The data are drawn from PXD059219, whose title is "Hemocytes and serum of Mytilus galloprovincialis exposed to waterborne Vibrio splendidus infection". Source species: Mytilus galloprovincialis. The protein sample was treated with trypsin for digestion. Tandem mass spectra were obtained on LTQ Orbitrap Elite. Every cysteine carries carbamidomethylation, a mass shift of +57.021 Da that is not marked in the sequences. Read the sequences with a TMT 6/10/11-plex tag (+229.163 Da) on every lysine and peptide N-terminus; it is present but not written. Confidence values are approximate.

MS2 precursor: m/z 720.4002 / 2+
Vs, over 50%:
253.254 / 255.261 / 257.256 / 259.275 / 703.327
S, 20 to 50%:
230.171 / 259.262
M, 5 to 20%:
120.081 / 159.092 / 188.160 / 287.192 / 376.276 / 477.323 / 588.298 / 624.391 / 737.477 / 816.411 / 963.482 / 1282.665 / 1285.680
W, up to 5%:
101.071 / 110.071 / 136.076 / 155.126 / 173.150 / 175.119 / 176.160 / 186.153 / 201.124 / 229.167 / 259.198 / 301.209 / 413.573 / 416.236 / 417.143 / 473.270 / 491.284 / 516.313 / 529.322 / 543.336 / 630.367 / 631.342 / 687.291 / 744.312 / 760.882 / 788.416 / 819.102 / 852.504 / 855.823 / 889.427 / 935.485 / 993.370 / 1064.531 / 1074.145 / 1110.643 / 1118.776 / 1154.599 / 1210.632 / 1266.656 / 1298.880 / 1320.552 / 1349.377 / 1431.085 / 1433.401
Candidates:
* GWDDLFTK [99%]
PTMs: only the fixed ones
Formula: C62[13C]8H104N12[15N]2O18
Calculated mass: 1438.7862 Da
Error: -0.3 ppm
Bond coverage: 7 of 7
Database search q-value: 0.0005
Observed mass: 1438.786 Da
Order taken from the database: none
Marked peaks:
Imm-F 120.081
Imm-W 159.092
cleaved tag 230.171
a1 259.198
b1 287.192
y1 376.276
int WDD 417.143
b2 473.270
y2 477.323
b3 588.298
y3 624.391
b4 703.327
y4 737.477
a5 788.416
b5 816.411
y5 852.504
a6 935.485
b6 963.482
b7 1064.531